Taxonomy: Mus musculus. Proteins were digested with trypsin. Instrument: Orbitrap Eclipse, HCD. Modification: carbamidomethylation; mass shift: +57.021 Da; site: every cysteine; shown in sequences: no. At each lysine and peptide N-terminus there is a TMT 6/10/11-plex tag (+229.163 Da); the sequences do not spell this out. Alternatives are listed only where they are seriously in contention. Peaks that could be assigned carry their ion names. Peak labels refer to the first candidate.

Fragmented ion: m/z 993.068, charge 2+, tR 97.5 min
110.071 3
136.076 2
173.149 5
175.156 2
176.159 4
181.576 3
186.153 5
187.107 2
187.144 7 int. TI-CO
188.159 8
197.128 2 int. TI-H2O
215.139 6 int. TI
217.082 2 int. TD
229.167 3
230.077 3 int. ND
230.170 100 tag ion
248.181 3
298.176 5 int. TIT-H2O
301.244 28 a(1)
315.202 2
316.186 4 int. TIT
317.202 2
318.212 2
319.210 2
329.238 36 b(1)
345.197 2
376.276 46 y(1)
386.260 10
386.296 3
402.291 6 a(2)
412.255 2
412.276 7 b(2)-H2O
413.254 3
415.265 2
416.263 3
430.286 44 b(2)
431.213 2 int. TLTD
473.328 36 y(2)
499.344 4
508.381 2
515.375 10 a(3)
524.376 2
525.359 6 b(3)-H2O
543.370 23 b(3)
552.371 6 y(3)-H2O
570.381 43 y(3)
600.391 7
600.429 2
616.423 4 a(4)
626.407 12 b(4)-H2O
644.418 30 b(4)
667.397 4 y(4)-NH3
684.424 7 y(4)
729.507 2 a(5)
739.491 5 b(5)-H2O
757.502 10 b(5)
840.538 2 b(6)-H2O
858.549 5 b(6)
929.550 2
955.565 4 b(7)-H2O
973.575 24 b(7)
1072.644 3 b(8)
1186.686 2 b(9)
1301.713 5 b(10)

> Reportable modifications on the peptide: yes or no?
None.

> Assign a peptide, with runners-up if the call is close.
  VTITLTDVNDNPPK (confidence 99%)

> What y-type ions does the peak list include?
y1, y2, y3 and y4.

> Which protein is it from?
Cadherin-11 (Cdh11, P55288), residues 254 to 267.

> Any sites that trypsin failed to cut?
Zero missed sites.

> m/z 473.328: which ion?
m/z 473.328 is assigned as y(2), that is, the last 2 residues (PK), charge 1+.